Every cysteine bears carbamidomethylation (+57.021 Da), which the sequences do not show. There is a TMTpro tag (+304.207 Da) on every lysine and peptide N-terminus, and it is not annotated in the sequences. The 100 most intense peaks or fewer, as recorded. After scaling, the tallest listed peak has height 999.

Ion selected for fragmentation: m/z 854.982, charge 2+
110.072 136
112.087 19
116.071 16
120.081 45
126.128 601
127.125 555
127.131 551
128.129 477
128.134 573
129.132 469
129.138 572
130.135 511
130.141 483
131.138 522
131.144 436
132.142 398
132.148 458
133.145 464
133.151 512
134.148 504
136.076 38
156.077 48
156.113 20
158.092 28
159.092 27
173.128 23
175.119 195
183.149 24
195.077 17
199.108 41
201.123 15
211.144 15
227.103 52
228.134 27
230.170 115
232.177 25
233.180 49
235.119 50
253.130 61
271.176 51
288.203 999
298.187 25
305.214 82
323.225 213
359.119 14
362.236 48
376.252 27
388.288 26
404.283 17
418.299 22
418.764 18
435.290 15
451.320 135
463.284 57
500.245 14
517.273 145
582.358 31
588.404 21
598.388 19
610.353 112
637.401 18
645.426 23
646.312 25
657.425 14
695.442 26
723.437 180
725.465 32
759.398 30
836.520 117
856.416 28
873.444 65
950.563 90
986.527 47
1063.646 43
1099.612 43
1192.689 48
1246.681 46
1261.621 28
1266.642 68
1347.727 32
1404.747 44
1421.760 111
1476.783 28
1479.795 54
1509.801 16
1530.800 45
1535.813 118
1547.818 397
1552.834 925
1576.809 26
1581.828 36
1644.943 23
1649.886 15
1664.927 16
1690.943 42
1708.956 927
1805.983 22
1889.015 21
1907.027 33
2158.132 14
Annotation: y2+ (288.203), precursor+ (1708.956), tag reporter (126.128), tag reporter (128.134), tag reporter (129.138), tag reporter (127.125), tag reporter (127.131), tag reporter (131.138), tag reporter (133.151), tag reporter (130.135), tag reporter (134.148), tag reporter (130.141), tag reporter (128.129), tag reporter (129.132), tag reporter (133.145), tag reporter (132.148), tag reporter (131.144), tag reporter (132.142), y1+ (175.119), b4+ (723.437), y5+ (517.273), b5+ (836.520), b3+ (610.353), b11+ (1421.760), b6+ (950.563), intact tag (305.214), y8+ (873.444), b2+ (463.284), y2-NH3+ (271.176), b1+ (362.236), b8+ (1192.689), y9+ (986.527), y11+ (1246.681), Imm-F (120.081), y10+ (1099.612), b7+ (1063.646), y12+ (1347.727), a3+ (582.358), y7+ (759.398), y1-NH3+ (158.092), a4+ (695.442), y6+ (646.312), Imm-R-NH3 (112.087), a2+ (435.290), y5-NH3+ (500.245), internal EGGD (359.119)
Peptide matches:
#1 GTFLINLEGGDIR - 99%
PTMs: only the fixed ones | Formula: C70[13C]7H126N18[15N]2O23 | Theoretical neutral mass: 1707.9480 Da | From protein: Isoleucine--tRNA ligase, mitochondrial (IARS2, A0A9F2WAB4) | Taxon: Python bivittatus

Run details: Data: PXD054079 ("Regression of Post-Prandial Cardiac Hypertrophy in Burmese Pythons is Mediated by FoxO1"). Source organism: Python bivittatus. Recorded for this sample: material: heart ventricle tissue; mixed: pooled feeding timepoints (TMT multiplex). The proteins were cleaved with trypsin. Data acquired on Q Exactive HF-X. Charge deconvolution was applied to those fragments whose charge was readable.